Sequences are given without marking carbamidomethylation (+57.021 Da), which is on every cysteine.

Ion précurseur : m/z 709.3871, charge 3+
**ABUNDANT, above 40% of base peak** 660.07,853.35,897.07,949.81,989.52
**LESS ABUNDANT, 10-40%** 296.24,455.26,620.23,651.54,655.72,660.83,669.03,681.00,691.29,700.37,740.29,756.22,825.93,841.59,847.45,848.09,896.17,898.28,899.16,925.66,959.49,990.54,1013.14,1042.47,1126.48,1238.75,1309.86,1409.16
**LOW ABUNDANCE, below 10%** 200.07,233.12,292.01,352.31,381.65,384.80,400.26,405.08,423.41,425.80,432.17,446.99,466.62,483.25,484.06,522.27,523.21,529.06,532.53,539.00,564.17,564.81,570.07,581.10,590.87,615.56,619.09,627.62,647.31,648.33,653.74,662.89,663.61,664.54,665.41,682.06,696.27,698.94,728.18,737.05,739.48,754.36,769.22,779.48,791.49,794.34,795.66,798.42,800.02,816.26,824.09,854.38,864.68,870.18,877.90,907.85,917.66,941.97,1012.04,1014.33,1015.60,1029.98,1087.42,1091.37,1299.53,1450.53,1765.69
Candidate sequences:
1. NITAEQVADAILAVDGLVGKE 0.99
Modifications: none | Monoisotopic mass: 2125.1267 Da | Precursor mass error: +6.0 ppm | Explained intensity: 25% | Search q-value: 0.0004 | Measured neutral mass: 2125.139 Da
Ions assigned: 432.17 (y4+) | 816.26 (y8+) | 1299.53 (y13+) | 899.16 (y18++) | 949.81 (y19++ +T) | 400.26 (b4+) | 529.06 (b5+ +E) | 756.22 (b7+ +QV) | 1013.14 (b10+ +ADA) | 1126.48 (b11+ +I) | 620.23 (b12++ +L) | 655.72 (b13++ +A) | 848.09 (b17++) | 897.07 (b18++ +V) | 700.37 (y7-NH3+) | 798.42 (y8-H2O+) | 696.27 (b14-H2O++) | 200.07 (a2+) | 1014.33 (b10+ M+1)

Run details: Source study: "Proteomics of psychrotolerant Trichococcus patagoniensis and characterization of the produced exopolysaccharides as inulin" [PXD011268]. Taxonomy: Trichococcus patagoniensis. Protease for the digest: trypsin. MS/MS on LTQ Orbitrap, fragmentation by CID. Fragment m/z values are accurate only to about 0.5.